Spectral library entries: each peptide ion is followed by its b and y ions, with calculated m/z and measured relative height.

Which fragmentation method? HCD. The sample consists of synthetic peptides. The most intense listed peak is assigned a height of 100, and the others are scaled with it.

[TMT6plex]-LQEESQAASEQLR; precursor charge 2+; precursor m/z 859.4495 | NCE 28
175.12	52.98 "y1"
288.20	8.00 "y2"
343.25	100.00 "b1"
416.26	50.98 "y3"
471.31	52.98 "b2"
545.30	8.00 "y4"
600.36	60.99 "b3"
632.34	18.99 "y5"
703.37	28.00 "y6"
729.40	60.99 "b4"
774.41	30.00 "y7"
816.43	32.01 "b5"
902.47	14.00 "y8"
944.49	36.01 "b6"
989.50	54.00 "y9"
1015.53	30.00 "b7"
1086.56	43.99 "b8"
1118.54	33.01 "y10"
1173.59	15.00 "b9"
1247.59	34.01 "y11"
1302.64	30.00 "b10"
1375.64	60.01 "y12"
1430.70	16.00 "b11"
1543.78	20.00 "b12"

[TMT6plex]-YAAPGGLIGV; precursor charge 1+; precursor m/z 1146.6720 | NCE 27
393.23	13.00 "b1"
464.27	26.00 "b2"
535.31	100.00 "b3"
612.37	52.00 "y7"
632.36	3.00 "b4"
683.41	12.00 "y8"
689.38	6.00 "b5"
746.40	11.00 "b6"
754.45	3.00 "y9"
859.49	37.99 "b7"
972.57	45.00 "b8"
1029.59	13.00 "b9"

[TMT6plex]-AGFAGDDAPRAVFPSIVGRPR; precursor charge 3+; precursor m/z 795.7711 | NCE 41
120.08	28.00 "F immonium"
175.12	33.01 "y1"
272.17	68.99 "y2"
301.21	43.99 "b1"
358.23	35.01 "b2"
428.27	7.00 "y3"
441.27	10.00 "y8^2"
485.29	5.00 "y4"
505.30	45.00 "b3"
514.80	6.00 "y9^2"
564.34	2.00 "y10^2"
576.33	29.00 "b4"
584.36	4.00 "y5"
594.30	13.00 "b10^2"
599.86	4.00 "y11^2"
629.82	4.00 "b11^2"
633.36	12.00 "b5"
679.36	7.00 "b12^2"
726.43	10.00 "y13^2"
748.38	54.98 "b6"
752.89	13.00 "b13^2"
761.95	37.99 "y14^2"
819.47	14.00 "y15^2"
844.93	14.00 "b15^2"
863.41	100.00 "b7"
881.53	18.01 "y8"
901.48	7.00 "b16^2"
934.45	37.01 "b8"
951.01	2.00 "b17^2"
979.52	3.00 "b18^2"
1028.60	9.00 "y9"
1031.50	2.00 "b9"
1043.05	2.00 "y20^2"
1057.57	3.00 "b19^2"
1106.10	9.00 "b20^2"
1127.67	3.00 "y10"
1198.71	5.00 "y11"

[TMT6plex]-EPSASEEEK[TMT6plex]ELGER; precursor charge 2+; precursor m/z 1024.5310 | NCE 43
175.12	34.01 "y1"
304.16	3.00 "y2"
359.21	100.00 "b1"
361.18	9.00 "y3"
456.27	9.00 "b2"
474.27	32.01 "y4"
543.30	9.00 "b3"
545.31	1.00 "y7^2"
603.31	6.00 "y5"
609.83	1.00 "y8^2"
614.33	6.00 "b4"
701.37	3.00 "b5"
723.38	2.00 "b9^2"
753.39	1.00 "y11^2"
787.90	2.00 "b10^2"
796.90	1.00 "y12^2"
830.41	5.00 "b6"
845.43	5.00 "y13^2"
959.45	4.00 "b7"
960.57	11.00 "y6"
1089.61	6.00 "y7"
1218.65	3.00 "y8"
1434.73	2.00 "y10"
1689.85	4.00 "y13"

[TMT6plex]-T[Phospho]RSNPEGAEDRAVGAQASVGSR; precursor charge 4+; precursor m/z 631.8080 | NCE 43
175.12	95.02 "y1"
262.15	11.00 "y2"
319.17	47.00 "y3"
384.68	11.00 "b4^2"
418.24	34.01 "y4"
497.73	6.00 "b6^2"
505.27	73.00 "y5"
526.24	8.00 "b7^2"
561.76	7.00 "b8^2"
576.31	79.00 "y6"
579.82	100.00 "y12^2"
586.29	26.00 "y18^3"
626.28	11.00 "b9^2"
637.33	58.98 "y13^2"
650.31	6.00 "b16^3"
683.80	7.00 "b10^2"
701.86	9.00 "y14^2"
704.37	62.01 "y7"
705.35	26.00 "y21^3"
737.37	17.00 "y15^2"
765.88	87.01 "y16^2"
775.41	24.00 "y8"
830.41	28.00 "y17^2"
832.43	98.00 "y9"
878.93	46.00 "y18^2"
931.50	27.00 "y10"
935.95	9.00 "y19^2"
979.47	9.00 "y20^2"
1002.53	35.01 "y11"

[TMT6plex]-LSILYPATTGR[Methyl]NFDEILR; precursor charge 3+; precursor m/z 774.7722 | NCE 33
175.12	87.01 "y1"
288.20	7.00 "y2"
343.25	56.01 "b1"
401.29	32.01 "y3"
430.29	28.00 "b2"
530.33	100.00 "y4"
543.37	31.01 "b3"
567.31	3.00 "y9^2"
617.83	2.00 "y10^2"
645.36	5.00 "y5"
656.45	58.98 "b4"
708.92	4.00 "b11^2"
752.40	18.01 "y13^2"
765.95	3.00 "b12^2"
819.52	50.00 "b5"
833.93	8.00 "y14^2"
890.47	10.00 "y15^2"
896.99	37.99 "b14^2"
906.47	9.00 "y7"
947.02	4.00 "y16^2"
961.51	18.01 "b15^2"
987.61	3.00 "b7"
990.53	17.00 "y17^2"
1018.06	10.00 "b16^2"
1074.60	9.00 "b17^2"
1076.58	3.00 "y8"

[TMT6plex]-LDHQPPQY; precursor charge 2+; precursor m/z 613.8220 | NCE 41
182.08	9.00 "y1"
310.14	6.00 "y2"
343.25	12.00 "b1"
362.20	21.00 "b4^2"
407.19	25.00 "y3"
410.73	2.00 "b5^2"
458.28	100.00 "b2"
504.25	27.00 "y4"
595.34	66.02 "b3"
723.40	25.00 "b4"
884.39	1.00 "y7"

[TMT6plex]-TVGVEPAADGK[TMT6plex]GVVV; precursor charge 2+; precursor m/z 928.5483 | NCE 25
331.22	16.00 "b1"
430.29	18.01 "b2"
487.31	8.00 "b3"
571.34	4.00 "y10^2"
586.38	28.00 "b4"
715.42	68.02 "b5"
742.43	16.00 "b11^2"
770.94	7.00 "b12^2"
787.52	62.99 "y6"
820.47	60.01 "b13^2"
870.01	100.00 "b14^2"
883.51	6.00 "b7"
954.55	5.00 "b8"
1069.57	54.98 "b9"
1141.68	47.00 "y10"
1270.72	16.00 "y11"
1426.81	8.00 "y13"
1525.88	5.00 "y14"

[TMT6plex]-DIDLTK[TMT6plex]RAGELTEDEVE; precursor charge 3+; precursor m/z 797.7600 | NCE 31
148.06	52.00 "y1"
247.13	36.01 "y2"
345.20	28.00 "b1"
458.28	4.00 "b2"
573.31	68.02 "b3"
650.90	8.00 "b7^2"
686.42	8.00 "b8^2"
779.45	20.00 "b10^2"
787.44	12.00 "b5"
802.92	4.00 "y12^2"
836.00	8.00 "b11^2"
886.52	8.00 "b12^2"
909.99	60.01 "y14^2"
951.04	12.00 "b13^2"
1008.55	48.00 "b14^2"
1024.04	16.00 "y16^2"
1073.08	100.00 "b15^2"
1122.61	16.00 "b16^2"

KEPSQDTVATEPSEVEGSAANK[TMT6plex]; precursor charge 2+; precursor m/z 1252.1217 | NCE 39
376.28	75.98 "y1"
490.32	68.02 "y2"
561.36	62.99 "y3"
570.29	5.00 "b5"
632.39	41.99 "y4"
719.42	24.00 "y5"
776.45	79.98 "y6"
905.49	45.00 "y7"
1004.56	28.00 "y8"
1057.52	24.00 "b10"
1133.60	9.00 "y9"
1186.56	46.00 "b11"
1220.63	9.00 "y10"
1317.68	100.00 "y11"
1370.64	5.00 "b13"
1446.73	10.00 "y12"
1547.78	13.00 "y13"
1618.81	12.00 "y14"
1717.88	6.00 "y15"

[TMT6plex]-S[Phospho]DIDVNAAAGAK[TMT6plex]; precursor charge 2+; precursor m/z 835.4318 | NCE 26
376.28	100.00 "y1"
397.17	21.00 "b1"
447.31	18.99 "y2"
504.33	50.00 "y3"
512.20	32.01 "b2"
575.37	50.98 "y4"
625.28	13.00 "b3"
646.41	35.01 "y5"
717.45	27.00 "y6"
740.31	36.01 "b4"
831.49	40.99 "y7"
839.37	14.00 "b5"
930.56	58.98 "y8"
953.42	10.00 "b6"
1024.45	9.00 "b7"
1045.58	28.00 "y9"
1095.49	12.00 "b8"
1158.67	24.00 "y10"
1273.69	12.00 "y11"
1294.59	7.00 "b11"

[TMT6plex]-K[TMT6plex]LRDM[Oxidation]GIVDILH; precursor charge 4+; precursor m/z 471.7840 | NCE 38
156.08	100.00 "y1"
269.16	8.00 "y2"
294.22	1.00 "b1^2"
324.55	5.00 "b4^3"
350.76	1.00 "b2^2"
382.24	1.00 "y3"
392.57	2.00 "b6^3"
428.81	1.00 "b3^2"
430.27	4.00 "b7^3"
463.29	3.00 "b8^3"
486.32	5.00 "b4^2"
497.27	2.00 "y4"
501.63	28.00 "b9^3"
588.35	2.00 "b6^2"
596.34	1.00 "y5"
644.89	3.00 "b7^2"
694.43	2.00 "b8^2"
751.94	25.00 "b9^2"

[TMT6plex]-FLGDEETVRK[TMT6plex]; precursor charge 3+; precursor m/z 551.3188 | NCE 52
366.75	6.00 "y4^2"
376.28	77.98 "y1"
377.24	91.99 "b1"
431.27	2.00 "y5^2"
490.32	27.00 "b2"
495.79	6.00 "y6^2"
532.38	2.00 "y2"
547.34	27.00 "b3"
662.37	100.00 "b4"
791.41	25.00 "b5"
920.46	8.00 "b6"
990.58	2.00 "y6"
1021.50	4.00 "b7"
1120.57	4.00 "b8"
1162.63	3.00 "y8"